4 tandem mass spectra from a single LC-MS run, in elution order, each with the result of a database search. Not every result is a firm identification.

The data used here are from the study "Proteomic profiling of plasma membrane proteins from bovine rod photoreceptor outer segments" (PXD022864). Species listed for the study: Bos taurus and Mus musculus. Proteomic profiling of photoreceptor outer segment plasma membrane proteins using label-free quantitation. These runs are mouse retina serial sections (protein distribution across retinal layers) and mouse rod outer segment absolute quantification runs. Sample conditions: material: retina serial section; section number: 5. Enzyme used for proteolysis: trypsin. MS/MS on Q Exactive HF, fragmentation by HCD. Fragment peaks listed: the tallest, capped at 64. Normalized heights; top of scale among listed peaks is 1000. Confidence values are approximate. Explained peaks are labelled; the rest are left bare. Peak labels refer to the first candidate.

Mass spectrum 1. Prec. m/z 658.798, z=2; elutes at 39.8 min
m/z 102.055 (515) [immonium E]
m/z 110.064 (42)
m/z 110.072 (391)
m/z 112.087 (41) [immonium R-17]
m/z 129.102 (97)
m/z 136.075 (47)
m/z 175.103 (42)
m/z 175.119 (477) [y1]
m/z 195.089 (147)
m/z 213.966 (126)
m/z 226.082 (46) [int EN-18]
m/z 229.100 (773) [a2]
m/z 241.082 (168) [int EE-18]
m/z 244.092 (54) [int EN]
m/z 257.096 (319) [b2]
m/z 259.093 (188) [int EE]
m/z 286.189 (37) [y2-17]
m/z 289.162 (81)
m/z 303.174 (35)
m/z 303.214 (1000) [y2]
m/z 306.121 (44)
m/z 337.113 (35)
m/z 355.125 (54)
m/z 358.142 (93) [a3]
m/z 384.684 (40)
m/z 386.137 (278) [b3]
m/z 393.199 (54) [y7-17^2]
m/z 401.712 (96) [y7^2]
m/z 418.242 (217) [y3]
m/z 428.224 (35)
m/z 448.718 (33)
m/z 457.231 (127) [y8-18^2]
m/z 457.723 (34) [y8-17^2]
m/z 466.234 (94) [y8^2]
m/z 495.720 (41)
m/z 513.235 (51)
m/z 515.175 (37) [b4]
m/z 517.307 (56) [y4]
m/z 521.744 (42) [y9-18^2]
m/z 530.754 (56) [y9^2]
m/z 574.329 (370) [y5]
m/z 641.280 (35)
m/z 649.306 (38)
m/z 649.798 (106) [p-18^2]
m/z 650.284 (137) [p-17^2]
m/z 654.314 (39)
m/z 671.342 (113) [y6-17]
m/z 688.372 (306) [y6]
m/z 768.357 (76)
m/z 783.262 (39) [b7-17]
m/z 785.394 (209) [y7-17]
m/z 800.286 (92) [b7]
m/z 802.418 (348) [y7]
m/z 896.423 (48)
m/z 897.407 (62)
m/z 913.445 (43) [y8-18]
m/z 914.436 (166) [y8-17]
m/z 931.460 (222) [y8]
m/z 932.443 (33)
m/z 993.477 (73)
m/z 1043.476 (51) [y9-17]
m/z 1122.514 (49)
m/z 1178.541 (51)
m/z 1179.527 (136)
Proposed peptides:
#1 C[Pyro-carbamidomethyl]LEENNGVDKR (prob. 0.65)
#2 C[Pyro-carbamidomethyl]IEENNGVDKR (prob. 0.10)
#3 something unlisted (prob. 0.25)
These differ only by I and L, which have the same mass.

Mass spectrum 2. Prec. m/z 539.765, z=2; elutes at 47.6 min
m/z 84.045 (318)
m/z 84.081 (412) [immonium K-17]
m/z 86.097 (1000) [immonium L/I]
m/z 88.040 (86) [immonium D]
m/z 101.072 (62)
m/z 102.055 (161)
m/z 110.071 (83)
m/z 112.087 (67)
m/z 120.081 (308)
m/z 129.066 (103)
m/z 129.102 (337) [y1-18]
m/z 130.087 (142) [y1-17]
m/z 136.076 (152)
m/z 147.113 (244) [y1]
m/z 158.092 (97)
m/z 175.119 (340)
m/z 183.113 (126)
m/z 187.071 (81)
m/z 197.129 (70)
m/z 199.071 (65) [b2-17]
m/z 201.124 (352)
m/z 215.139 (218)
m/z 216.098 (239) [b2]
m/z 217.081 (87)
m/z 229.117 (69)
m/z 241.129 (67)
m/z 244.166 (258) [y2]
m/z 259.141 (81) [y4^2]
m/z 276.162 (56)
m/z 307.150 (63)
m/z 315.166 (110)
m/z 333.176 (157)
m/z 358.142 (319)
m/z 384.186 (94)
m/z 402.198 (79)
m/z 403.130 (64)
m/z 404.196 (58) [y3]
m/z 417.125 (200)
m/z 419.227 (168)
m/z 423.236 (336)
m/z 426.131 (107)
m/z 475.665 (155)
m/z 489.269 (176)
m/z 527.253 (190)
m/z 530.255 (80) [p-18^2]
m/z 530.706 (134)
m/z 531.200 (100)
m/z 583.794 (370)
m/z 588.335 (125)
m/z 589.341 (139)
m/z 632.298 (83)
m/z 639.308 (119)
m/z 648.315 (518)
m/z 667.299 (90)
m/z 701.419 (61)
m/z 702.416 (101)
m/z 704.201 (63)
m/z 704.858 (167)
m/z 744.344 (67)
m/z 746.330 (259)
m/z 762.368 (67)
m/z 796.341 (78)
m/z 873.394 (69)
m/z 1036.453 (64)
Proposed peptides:
#1 TNMVDLC[Carbamidomethyl]PK picked at isotope +1 (prob. 0.85)
#2 something unlisted (prob. 0.15)
Mods: carbamidomethylation on C7
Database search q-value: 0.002

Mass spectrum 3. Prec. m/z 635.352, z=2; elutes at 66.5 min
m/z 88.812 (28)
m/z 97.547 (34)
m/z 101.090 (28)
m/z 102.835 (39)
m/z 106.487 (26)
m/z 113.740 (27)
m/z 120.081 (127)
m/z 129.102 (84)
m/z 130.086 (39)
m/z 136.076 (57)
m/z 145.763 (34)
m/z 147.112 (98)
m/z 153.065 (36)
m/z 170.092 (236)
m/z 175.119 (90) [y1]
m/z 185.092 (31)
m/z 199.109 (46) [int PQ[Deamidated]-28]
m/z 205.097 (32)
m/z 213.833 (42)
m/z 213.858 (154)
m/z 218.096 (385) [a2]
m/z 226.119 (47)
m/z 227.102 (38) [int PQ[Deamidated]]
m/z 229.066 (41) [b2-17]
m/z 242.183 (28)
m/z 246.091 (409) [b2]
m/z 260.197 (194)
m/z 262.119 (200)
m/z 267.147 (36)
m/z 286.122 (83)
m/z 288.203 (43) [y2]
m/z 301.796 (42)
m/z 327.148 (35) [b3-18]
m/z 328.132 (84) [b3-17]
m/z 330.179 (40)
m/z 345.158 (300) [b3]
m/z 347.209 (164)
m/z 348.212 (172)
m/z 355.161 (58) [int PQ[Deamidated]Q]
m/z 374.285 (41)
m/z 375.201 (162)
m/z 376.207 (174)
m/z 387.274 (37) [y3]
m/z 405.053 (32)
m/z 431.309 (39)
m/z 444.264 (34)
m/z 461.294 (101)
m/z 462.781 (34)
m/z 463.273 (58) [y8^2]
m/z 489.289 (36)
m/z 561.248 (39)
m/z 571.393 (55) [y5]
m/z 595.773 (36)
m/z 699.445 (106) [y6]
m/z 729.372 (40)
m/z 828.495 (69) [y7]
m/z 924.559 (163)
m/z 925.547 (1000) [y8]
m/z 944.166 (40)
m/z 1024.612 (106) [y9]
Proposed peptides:
#1 NMVPQ[Deamidated]QALVIR (prob. 0.95)
Mods: deamidation on Q5
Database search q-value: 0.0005

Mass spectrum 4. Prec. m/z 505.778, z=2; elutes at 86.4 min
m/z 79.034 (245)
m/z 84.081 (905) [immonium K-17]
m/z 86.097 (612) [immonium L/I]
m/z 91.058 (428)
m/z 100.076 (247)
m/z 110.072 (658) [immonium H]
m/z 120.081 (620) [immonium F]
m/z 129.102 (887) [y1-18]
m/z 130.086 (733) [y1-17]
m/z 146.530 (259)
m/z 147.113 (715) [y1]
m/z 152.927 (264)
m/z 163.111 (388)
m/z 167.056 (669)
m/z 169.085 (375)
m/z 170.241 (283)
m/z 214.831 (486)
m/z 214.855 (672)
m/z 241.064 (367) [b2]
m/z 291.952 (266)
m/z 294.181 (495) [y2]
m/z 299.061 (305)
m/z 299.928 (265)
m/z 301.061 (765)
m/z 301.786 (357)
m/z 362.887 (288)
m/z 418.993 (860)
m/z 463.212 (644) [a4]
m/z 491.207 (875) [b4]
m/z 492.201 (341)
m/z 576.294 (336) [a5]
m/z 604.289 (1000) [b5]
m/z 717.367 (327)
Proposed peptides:
#1 C[Pyro-carbamidomethyl]PLHIIFK (prob. 0.75)
#2 something unlisted (prob. 0.25)